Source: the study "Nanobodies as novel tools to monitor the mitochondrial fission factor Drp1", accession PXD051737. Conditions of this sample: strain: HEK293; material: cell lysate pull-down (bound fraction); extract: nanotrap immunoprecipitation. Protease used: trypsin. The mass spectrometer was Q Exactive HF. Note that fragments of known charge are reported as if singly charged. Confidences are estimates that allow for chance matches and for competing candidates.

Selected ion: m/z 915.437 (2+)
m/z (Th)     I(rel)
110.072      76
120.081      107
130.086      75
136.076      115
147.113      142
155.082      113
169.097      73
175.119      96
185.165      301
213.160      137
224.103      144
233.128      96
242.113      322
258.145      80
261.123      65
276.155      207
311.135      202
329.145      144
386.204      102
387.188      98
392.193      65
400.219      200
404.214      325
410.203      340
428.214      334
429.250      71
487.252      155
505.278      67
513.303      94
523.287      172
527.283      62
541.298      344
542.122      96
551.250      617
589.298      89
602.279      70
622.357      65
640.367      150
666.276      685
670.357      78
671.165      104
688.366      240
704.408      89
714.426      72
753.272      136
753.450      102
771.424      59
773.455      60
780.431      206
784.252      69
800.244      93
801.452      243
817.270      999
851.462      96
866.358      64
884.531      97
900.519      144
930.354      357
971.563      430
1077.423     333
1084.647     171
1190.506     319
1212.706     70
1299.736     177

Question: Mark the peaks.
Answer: F immonium at 120.08, y1-NH3 at 130.09, y1 at 147.11, internal PG at 155.08, a2 at 185.17, b2 at 213.16, internal PGS-H2O at 224.10, internal PGS at 242.11, y2-H2O at 258.15, y2 at 276.16, internal PGSS at 329.15, y3-H2O at 386.20, y3-NH3 at 387.19, y3 at 404.21, internal PGSSV at 428.21, y4-CH4SO at 487.25, a6 at 513.30, b6-H2O at 523.29, b6 at 541.30, internal C[+47.9847]DM[+15.9949]Q at 542.12, y4 at 551.25, y5-CH4SO at 602.28, b7-H2O at 622.36, b7 at 640.37, y5 at 666.28, y6-CH4SO at 753.27, b8 at 753.45, y6-NH3 at 800.24, y6 at 817.27, y7-CH4SO at 866.36, b9 at 900.52, y7 at 930.35, y8 at 1077.42, y9 at 1190.51

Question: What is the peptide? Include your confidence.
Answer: VLPGSSVLFLC[+47.9847]DM[+15.9949]QEK (0.90)

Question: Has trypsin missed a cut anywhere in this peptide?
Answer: No, none.

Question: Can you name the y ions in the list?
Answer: y1, y2, y3, y4, y5, y6, y7, y8 and y9.

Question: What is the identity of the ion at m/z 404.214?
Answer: The identity of the m/z 404.214 peak is y3: the last 3 residues (QEK), charge 1+.